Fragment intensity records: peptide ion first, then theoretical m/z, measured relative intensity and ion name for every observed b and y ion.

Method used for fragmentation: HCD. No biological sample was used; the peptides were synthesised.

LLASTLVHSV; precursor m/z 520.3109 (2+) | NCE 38
{342.177, 1000} [y(3)] {227.175, 640} [b(2)] {813.446, 260} [y(8)] {441.246, 150} [y(4)] {742.409, 120} [y(7)]
{118.086, 80} [y(1)] {655.377, 80} [y(6)] {554.330, 70} [y(5)] {205.118, 40} [y(2)] {298.213, 40} [b(3)]
{926.531, 40} [y(9)]

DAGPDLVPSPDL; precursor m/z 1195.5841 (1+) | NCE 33
{344.182, 1000} [y(3)] {528.266, 470} [y(5)] {569.257, 180} [b(6)] {431.214, 150} [y(4)] {668.325, 100} [b(7)]
{341.146, 70} [b(4)] {456.173, 60} [b(5)] {627.335, 60} [y(6)] {247.129, 30} [y(2)] {244.093, 10} [b(3)]

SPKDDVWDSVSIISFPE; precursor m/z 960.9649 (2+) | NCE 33
{245.113, 1000} [y(2)] {392.182, 90} [y(3)] {642.309, 90} [b(6)] {1129.516, 60} [b(10)] {943.416, 50} [b(8)]
{1216.548, 50} [b(11)] {828.389, 40} [b(7)] {1329.632, 40} [b(12)] {515.727, 30} [b(9)^2] {608.778, 30} [b(11)^2]
{1030.448, 30} [b(9)] {1442.716, 30} [b(13)] {543.241, 20} [b(5)] {1676.817, 20} [b(15)] {148.060, 10} [y(1)]
{472.211, 10} [b(8)^2] {565.262, 10} [b(10)^2] {1529.748, 10} [b(14)]

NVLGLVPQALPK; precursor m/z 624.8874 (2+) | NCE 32
{214.119, 1000} [b(2)] {653.398, 890} [y(6)] {922.572, 460} [y(9)] {1035.656, 420} [y(10)] {327.203, 350} [b(3)]
{244.166, 250} [y(2)] {384.224, 210} [b(4)] {752.466, 210} [y(7)] {497.308, 100} [b(5)] {357.250, 80} [y(3)]
{865.551, 80} [y(8)] {428.287, 70} [y(4)] {596.377, 40} [b(6)] {693.429, 40} [b(7)] {147.113, 30} [y(1)]
{556.345, 10} [y(5)]

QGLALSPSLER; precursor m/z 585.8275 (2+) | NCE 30
{688.362, 1000} [y(6)] {601.330, 620} [y(5)] {872.484, 580} [y(8)] {801.446, 530} [y(7)] {299.171, 310} [b(3)]
{985.568, 170} [y(9)] {186.087, 160} [b(2)] {370.208, 100} [b(4)] {1042.589, 100} [y(10)] {175.119, 80} [y(1)]
{301.169, 50} [y(5)^2] {504.278, 40} [y(4)] {304.162, 20} [y(2)] {344.685, 20} [y(6)^2] {483.293, 20} [b(5)]